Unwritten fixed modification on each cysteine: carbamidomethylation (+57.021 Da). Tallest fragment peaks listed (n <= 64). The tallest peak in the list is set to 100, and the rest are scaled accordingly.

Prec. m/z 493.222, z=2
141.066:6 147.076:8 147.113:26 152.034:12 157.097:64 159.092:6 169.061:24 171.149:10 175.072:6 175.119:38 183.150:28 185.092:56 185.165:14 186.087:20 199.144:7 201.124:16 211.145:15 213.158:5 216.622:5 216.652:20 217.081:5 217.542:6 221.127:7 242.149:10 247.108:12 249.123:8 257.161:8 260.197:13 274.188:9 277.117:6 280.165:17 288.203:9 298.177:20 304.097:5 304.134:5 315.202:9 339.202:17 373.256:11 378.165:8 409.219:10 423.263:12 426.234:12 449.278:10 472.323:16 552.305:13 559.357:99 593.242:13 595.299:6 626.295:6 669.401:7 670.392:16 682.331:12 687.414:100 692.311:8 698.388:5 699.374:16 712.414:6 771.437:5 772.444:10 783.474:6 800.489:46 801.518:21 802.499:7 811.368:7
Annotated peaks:
- y1, 175.119
- y3, 409.219
- y4, 595.299
- y5, 682.331
- y6, 811.368
- b2, 175.072
- a2, 147.076
- imm W, 159.092
Best match: SSESWFSR (90%)
Modifications: none; Protein: Protein transport protein sec16 (SEC16A, F1N6K7); Location: 2080-2087; Order not fixed by the main ion series: F6-S7
Likely co-fragmented peptide: SPLQSVVVR [z=2] - b2 185.092, y2 274.188, b3 298.177, y3 373.256, b4 426.234, y4 472.323, y5 559.357, y6 687.414

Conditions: Source species: Bos taurus. Recorded for this sample: material: anterior pituitary; time: 21 weeks of age. Digested with trypsin. Spectra from Q Exactive HF, fragmentation method HCD.